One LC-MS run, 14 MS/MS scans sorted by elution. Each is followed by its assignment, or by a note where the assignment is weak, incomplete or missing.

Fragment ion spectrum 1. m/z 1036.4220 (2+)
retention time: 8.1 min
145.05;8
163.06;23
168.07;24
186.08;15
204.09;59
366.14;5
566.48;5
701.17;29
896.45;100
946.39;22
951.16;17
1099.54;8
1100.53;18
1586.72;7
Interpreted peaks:
- 896.45: y7
Peptide candidates:
1. MTHTC[Carbamidomethyl]QPC[Carbamidomethyl]C[Carbamidomethyl]C[Carbamidomethyl]KITSC[Carbamidomethyl]K: tentative, 60%

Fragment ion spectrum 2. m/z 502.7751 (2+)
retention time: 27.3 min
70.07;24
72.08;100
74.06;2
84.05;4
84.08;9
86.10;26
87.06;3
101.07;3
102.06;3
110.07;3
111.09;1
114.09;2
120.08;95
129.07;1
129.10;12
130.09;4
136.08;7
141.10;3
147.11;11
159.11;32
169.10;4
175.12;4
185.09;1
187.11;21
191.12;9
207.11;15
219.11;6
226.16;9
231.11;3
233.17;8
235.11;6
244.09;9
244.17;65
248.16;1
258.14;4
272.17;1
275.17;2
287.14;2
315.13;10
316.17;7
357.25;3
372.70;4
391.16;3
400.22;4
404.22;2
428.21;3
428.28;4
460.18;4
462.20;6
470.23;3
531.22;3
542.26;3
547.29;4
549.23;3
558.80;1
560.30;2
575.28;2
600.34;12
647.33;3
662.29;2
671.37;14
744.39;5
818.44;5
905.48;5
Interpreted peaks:
- 147.11: y1
- 244.17: y2
- 357.25: y3
- 428.28: y4
- 600.34: y6
- 671.37: y7
- 818.44: y8
- 905.48: y9
- 187.11: b2
- 129.10: y1-H2O
- 130.09: y1-NH3
- 226.16: y2-H2O
- 169.10: b2-H2O
- 316.17: b3-H2O
- 159.11: a2
- 101.07: int. AG-CO
- 129.07: int. AG
- 191.12: int. FA-CO
- 207.11: int. SF-CO
- 219.11: int. FA
- 235.11: int. SF
- 244.09: int. AGD
- 315.13: int. AGDA
- 391.16: int. FAGD
- 70.07: imm(P)
- 72.08: imm(V)
- 84.08: imm(K-NH3)
- 86.10: imm(L/I)
- 120.08: imm(F)
Peptide candidates:
1. VSFAGDAIPK: confident, 99%
Elemental formula: C46H73N11O14; Theoretical neutral mass: 1003.5338 Da; Residues the ladder does not order: G5-D6

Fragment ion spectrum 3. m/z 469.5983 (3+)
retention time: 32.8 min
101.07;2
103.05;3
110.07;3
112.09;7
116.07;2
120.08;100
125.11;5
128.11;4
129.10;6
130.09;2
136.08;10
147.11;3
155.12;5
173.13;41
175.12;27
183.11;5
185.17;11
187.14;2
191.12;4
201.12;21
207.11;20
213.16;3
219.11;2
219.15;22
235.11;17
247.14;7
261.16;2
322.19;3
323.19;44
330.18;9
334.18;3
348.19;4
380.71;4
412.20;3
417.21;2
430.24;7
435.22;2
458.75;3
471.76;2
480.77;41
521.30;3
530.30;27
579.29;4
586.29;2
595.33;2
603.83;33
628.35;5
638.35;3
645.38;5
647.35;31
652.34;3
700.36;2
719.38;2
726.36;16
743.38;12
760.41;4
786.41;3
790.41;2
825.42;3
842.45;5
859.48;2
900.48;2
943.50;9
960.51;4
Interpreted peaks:
- 175.12: y1
- 645.38: y5
- 323.19: y5²⁺
- 760.41: y6
- 380.71: y6²⁺
- 859.48: y7
- 430.24: y7²⁺
- 480.77: y8²⁺
- 530.30: y9²⁺
- 603.83: y10²⁺
- 647.35: y11²⁺
- 201.12: b2
- 348.19: b3
- 628.35: y5-NH3
- 743.38: y6-NH3
- 842.45: y7-NH3
- 943.50: y8-NH3
- 471.76: y8-H2O²⁺
- 521.30: y9-H2O²⁺
- 638.35: y11-H2O²⁺
- 183.11: b2-H2O
- 330.18: b3-H2O
- 173.13: a2
- 207.11: int. SF-CO
- 219.15: int. FV-CO
- 235.11: int. SF
- 247.14: int. FV
- 334.18: int. SFV
- 435.22: int. SFVT
- 112.09: imm(R-NH3)
- 120.08: imm(F)
Peptide candidates:
1. LSFVTVDSNLRR: confident, 99%
Elemental formula: C61H103N19O19; Theoretical neutral mass: 1405.7678 Da; Residues the ladder does not order: S8-R11

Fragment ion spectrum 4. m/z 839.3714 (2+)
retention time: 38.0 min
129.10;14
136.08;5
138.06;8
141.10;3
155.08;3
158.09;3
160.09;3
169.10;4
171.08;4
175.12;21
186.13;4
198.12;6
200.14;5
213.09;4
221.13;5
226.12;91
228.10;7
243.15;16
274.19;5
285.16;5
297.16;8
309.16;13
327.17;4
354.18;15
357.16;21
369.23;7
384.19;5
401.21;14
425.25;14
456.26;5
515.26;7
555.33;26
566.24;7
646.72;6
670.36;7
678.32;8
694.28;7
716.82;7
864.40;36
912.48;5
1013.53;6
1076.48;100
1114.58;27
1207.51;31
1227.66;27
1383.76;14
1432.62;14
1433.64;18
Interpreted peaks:
- 175.12: y1
- 401.21: y3
- 515.26: y4
- 678.32: y5
- 864.40: y6
- 1076.48: y8
- 1207.51: y9
- 716.82: y11²⁺
- 158.09: y1-NH3
- 384.19: y3-NH3
- 228.10: b3-H2O
- 309.16: int. TPQ-H2O
- 327.17: int. TPQ
- 357.16: int. PQM
- 136.08: imm(Y)
Peptide candidates:
1. GSTPQMPDWYNPER: confident, 99%
Elemental formula: C73H104N20O24S; Theoretical neutral mass: 1676.7253 Da; Residues the ladder does not order: G1-T3, P4-Q5, P7-D8, P12-E13

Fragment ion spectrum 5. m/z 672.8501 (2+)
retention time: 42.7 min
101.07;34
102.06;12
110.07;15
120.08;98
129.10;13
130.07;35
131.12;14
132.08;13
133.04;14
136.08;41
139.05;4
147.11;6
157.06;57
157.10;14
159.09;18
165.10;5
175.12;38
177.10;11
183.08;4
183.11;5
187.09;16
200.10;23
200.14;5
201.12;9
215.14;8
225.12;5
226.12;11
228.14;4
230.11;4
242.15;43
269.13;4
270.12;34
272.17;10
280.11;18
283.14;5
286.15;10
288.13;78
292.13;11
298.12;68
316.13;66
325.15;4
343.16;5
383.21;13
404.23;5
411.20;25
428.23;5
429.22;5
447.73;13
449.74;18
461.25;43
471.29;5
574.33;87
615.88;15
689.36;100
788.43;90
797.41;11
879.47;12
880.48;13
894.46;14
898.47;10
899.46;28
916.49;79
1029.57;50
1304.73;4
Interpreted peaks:
- 175.12: y1
- 404.23: y3
- 461.25: y4
- 574.33: y5
- 689.36: y6
- 788.43: y7
- 916.49: y8
- 1029.57: y9
- 316.13: b2
- 286.15: y2-NH3
- 898.47: y8-H2O
- 899.46: y8-NH3
- 449.74: y8-H2O²⁺
- 298.12: b2-H2O
- 411.20: b3-H2O
- 102.06: a1
- 288.13: a2
- 200.14: int. QV-CO
- 228.14: int. QV
- 230.11: int. TQ
- 242.15: int. LQ
- 343.16: int. QVD
- 428.23: int. WLQ
- 101.07: imm(Q)
- 159.09: imm(W)
Peptide candidates:
1. EWLQVDLGTQR: confident, 99%
Elemental formula: C59H93N17O19; Theoretical neutral mass: 1343.6834 Da; Residues the ladder does not order: E1-W2, T9-Q10

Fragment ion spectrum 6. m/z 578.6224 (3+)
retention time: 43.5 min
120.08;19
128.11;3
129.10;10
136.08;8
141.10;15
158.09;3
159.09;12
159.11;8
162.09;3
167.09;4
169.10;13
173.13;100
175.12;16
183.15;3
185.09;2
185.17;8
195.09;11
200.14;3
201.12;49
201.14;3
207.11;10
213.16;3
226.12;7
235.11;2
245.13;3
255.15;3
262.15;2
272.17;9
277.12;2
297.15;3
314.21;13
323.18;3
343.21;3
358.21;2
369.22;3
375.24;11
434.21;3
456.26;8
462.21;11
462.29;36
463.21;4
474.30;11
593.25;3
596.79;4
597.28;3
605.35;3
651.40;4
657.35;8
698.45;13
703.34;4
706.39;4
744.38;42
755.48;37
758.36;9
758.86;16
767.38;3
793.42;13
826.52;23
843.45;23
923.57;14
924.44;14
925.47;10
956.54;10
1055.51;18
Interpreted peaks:
- 175.12: y1
- 262.15: y2
- 375.24: y3
- 474.30: y4
- 605.35: y5
- 706.39: y6
- 793.42: y7
- 1055.51: y9
- 596.79: y10²⁺
- 703.34: y13²⁺
- 767.38: y14²⁺
- 201.12: b2
- 158.09: y1-NH3
- 245.13: y2-NH3
- 358.21: y3-NH3
- 758.36: y14-H2O²⁺
- 758.86: y14-NH3²⁺
- 462.21: b9-H2O²⁺
- 173.13: a2
Peptide candidates:
1. SIQGVGHMMSTMVLSR: confident, 99%
Elemental formula: C71H124N22O22S3; Theoretical neutral mass: 1732.8423 Da; Residues the ladder does not order: S1-I2, G4-G6

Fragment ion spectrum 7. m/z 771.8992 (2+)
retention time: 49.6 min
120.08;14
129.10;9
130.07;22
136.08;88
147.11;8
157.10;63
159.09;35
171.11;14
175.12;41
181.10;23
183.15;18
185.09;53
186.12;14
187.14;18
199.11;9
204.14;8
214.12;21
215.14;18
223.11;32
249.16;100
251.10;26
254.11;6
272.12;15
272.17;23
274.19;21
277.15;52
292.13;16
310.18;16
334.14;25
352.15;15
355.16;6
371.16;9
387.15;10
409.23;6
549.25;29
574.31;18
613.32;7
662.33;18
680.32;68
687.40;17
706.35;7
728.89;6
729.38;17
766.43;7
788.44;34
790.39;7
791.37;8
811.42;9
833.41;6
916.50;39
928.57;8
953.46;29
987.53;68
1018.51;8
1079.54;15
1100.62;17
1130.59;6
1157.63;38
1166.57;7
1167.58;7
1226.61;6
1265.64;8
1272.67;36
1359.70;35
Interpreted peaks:
- 175.12: y1
- 274.19: y2
- 574.31: y4
- 687.40: y5
- 788.44: y6
- 916.50: y7
- 987.53: y8
- 1100.62: y9
- 1157.63: y10
- 185.09: b2
- 272.12: b3
- 254.11: b3-H2O
- 157.10: a2
- 159.09: imm(W)
Peptide candidates:
1. SPSNGLAQTLNWVR: fairly confident, 90%
Elemental formula: C67H107N21O21; Theoretical neutral mass: 1541.7950 Da; Residues the ladder does not order: S1-P2, N11-W12

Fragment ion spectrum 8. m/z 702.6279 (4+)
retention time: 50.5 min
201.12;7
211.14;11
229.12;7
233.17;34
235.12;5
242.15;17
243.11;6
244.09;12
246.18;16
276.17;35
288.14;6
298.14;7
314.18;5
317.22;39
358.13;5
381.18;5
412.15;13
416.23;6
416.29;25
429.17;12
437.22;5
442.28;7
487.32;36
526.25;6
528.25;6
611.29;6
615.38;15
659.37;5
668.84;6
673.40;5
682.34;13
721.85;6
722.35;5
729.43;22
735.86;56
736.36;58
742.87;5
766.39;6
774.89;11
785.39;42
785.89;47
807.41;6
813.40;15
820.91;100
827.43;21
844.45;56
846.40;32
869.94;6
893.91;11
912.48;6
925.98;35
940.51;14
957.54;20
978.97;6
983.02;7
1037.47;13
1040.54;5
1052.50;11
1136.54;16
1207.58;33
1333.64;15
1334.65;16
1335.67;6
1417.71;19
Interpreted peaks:
- 246.18: y2
- 317.22: y3
- 416.29: y4
- 487.32: y5
- 615.38: y6
- 729.43: y7
- 844.45: y8
- 957.54: y9
- 846.40: b8
- 1333.64: b12
- 735.86: b13²⁺
- 785.39: b14²⁺
- 820.91: b15²⁺
- 925.98: b17²⁺
- 827.43: y8-NH3
- 940.51: y9-NH3
- 288.14: b3-H2O
- 416.23: b4-H2O
- 201.12: int. DL-CO
- 211.14: int. PI
- 229.12: int. DL
- 242.15: int. AVA
- 243.11: int. NQ
- 276.17: int. FK
- 298.14: int. PAE
- 358.13: int. DNQ
- 429.17: int. DNQA
- 526.25: int. PAEDL
- 736.36: b13²⁺+i
- 785.89: b14²⁺+i
- 1334.65: b12+i
Peptide candidates:
1. ASFKPAEDLC[Carbamidomethyl]TLHVAPILDNQAVAVK: confident, 99%
Elemental formula: C125H203N33O38S; Theoretical neutral mass: 2806.4688 Da; Residues the ladder does not order: A1-D8, L9-L12, P16-I17, V25-K26

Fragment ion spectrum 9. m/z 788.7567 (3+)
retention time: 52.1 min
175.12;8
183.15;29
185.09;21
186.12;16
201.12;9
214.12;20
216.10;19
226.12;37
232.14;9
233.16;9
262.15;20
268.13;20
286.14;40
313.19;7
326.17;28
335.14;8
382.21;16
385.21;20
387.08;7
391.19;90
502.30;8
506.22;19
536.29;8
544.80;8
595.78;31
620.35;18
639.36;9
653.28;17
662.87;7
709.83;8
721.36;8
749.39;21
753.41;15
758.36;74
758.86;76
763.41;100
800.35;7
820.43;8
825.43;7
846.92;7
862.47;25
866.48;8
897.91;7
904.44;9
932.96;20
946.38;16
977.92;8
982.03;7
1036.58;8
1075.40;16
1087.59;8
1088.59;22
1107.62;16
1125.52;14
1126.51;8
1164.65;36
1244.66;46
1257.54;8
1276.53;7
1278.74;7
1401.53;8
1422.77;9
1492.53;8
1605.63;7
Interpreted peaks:
- 502.30: y4
- 639.36: y5
- 753.41: y6
- 866.48: y7
- 1036.58: y9
- 1107.62: y10
- 1164.65: y11
- 825.43: y16²⁺
- 185.09: b2-H2O
- 286.14: b3-H2O
- 385.21: b4-H2O
Peptide candidates:
1. TTTVVNVEGDALGAGILNHLNQK: fairly confident, 90%
Elemental formula: C101H170N30O35; Theoretical neutral mass: 2363.2445 Da; Residues the ladder does not order: T1-V7, E8-L12, G15-I16, L20-K23

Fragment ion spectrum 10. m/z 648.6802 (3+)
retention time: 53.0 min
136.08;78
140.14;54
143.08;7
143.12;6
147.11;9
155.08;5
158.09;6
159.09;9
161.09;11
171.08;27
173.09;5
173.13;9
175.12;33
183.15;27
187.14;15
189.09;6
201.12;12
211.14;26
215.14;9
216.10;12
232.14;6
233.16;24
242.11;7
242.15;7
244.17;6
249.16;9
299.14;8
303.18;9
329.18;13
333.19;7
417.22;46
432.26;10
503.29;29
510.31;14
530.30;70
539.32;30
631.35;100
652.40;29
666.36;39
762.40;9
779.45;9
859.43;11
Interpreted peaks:
- 175.12: y1
- 303.18: y2
- 417.22: y3
- 530.30: y4
- 631.35: y5
- 762.40: y6
- 211.14: b2
- 539.32: b5
- 652.40: b6
- 158.09: y1-NH3
- 183.15: a2
- 161.09: int. TS-CO
- 171.08: int. TS-H2O
- 173.13: int. LS-CO
- 187.14: int. LT-CO
- 189.09: int. TS
- 201.12: int. LS
- 215.14: int. LT
- 216.10: int. SQ
- 242.15: int. QL
- 329.18: int. LSQ
Peptide candidates:
1. IPLSQLLTSDNMTINQR: confident, 99%
Elemental formula: C82H142N24O28S; Theoretical neutral mass: 1943.0146 Da; Residues the ladder does not order: I1-P2, L3-Q5, L7-N11

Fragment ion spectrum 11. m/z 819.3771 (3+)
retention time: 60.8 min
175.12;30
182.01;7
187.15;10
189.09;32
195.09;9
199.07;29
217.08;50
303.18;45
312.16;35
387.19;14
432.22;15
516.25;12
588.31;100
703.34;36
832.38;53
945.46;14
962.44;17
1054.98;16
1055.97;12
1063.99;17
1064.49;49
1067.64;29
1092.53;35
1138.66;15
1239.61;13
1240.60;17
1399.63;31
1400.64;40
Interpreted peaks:
- 175.12: y1
- 303.18: y2
- 432.22: y3
- 588.31: y5
- 703.34: y6
- 832.38: y7
- 945.46: y8
- 1092.53: y9
- 1239.61: y10
- 1399.63: y11
- 1063.99: y18²⁺
- 217.08: b2
- 387.19: b4
- 1054.98: y18-H2O²⁺
- 199.07: b2-H2O
- 312.16: b3-H2O
- 516.25: b5-H2O
- 189.09: a2
- 195.09: int. GH
- 1240.60: y10+i
- 1400.64: y11+i
Peptide candidates:
1. DTIGFDTLGHC[Carbamidomethyl]FFLEDGVEQR: confident, 99%
Elemental formula: C108H158N28O36S; Theoretical neutral mass: 2455.1114 Da; Residues the ladder does not order: D1-T2, F5-H10, G17-V18

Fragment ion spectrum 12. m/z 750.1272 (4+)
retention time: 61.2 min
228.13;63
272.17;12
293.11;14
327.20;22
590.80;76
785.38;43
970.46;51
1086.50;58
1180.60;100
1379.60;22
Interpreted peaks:
- 785.38: y7
- 970.46: y9
- 1180.60: y11
- 590.80: y11²⁺
- 1086.50: b10
- 228.13: int. LN
- 293.11: int. YE
- 327.20: int. VLN
Peptide candidates:
1. KPPMMSIDDAYEVLNLPIGQGLHDESK: tentative, 60%

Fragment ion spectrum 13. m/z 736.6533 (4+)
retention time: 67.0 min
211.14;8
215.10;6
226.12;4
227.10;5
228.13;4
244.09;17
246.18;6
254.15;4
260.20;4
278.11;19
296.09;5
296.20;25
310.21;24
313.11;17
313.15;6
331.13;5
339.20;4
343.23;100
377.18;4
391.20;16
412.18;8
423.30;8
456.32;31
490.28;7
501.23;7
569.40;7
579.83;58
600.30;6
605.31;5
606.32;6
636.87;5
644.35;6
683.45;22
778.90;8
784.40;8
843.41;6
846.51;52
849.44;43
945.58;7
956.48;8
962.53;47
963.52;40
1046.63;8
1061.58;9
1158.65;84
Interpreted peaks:
- 246.18: y2
- 343.23: y3
- 456.32: y4
- 569.40: y5
- 683.45: y6
- 846.51: y7
- 945.58: y8
- 1046.63: y9
- 501.23: b5
- 600.30: b6
- 956.48: b9-NH3
- 605.31: b11-NH3²⁺
- 310.21: int. LPV
- 313.11: int. DQS-H2O
- 331.13: int. DQS
- 377.18: int. VYN
- 391.20: int. YNL
- 423.30: int. LLPV
Peptide candidates:
1. AVDQSVLLM[Oxidation]RPEAELSAATVYNLLPVK: fairly confident, 90%
Elemental formula: C131H219N33O41S; Theoretical neutral mass: 2942.5787 Da; Residues the ladder does not order: A1-S5, L7-A18, V26-K27

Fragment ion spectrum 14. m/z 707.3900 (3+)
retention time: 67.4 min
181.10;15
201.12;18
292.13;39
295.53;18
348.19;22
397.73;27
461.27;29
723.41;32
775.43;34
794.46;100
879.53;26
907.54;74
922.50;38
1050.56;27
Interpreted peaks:
- 348.19: y3
- 461.27: y4
- 775.43: y7
- 922.50: y8
- 1050.56: y9
- 723.41: b6
- 794.46: b7
- 397.73: b7²⁺
- 907.54: b8
- 292.13: int. YQ
Peptide candidates:
1. RPIVEQALYQFSNLLNSK: fairly confident, 90%
Elemental formula: C96H154N26O28; Theoretical neutral mass: 2119.1426 Da; Residues the ladder does not order: R1-Q6, S12-L14, N16-K18

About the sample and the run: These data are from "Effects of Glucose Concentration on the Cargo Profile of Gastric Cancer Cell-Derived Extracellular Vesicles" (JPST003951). Organism: Mus musculus. Conditions of this sample: strain: GAN-KP gastric cancer cells; material: extracellular vesicles from conditioned medium. The proteins had been digested by trypsin. Which instrument? Q Exactive.